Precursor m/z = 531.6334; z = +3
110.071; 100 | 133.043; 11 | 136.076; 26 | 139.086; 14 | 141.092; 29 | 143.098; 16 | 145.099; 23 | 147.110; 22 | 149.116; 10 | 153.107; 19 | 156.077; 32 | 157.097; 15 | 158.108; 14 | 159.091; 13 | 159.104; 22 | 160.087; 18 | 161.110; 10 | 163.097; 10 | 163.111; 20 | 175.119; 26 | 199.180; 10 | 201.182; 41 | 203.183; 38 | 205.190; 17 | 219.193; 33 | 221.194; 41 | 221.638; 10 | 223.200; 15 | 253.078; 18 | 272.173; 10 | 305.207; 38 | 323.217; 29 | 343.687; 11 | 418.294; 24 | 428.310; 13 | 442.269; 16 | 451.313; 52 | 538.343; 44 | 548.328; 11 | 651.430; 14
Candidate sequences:
  K[iTRAQ8plex]DC[Carbamidomethyl]SFISK[iTRAQ8plex]: 0.35
  [iTRAQ8plex]-KDC[Carbamidomethyl]SFISK[iTRAQ8plex]: 0.25
The fragments leave the site open.
Observed mass: 1591.878 Da
Peak labels (best match):
133.043,immonium C(cam)
451.313,y(1)+
538.343,y(2)+
548.328,b(2)+
651.430,y(3)+

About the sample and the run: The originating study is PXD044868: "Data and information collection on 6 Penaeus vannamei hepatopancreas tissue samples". Sample: Penaeus vannamei. The sample was digested using trypsin. Spectra from Q Exactive HF.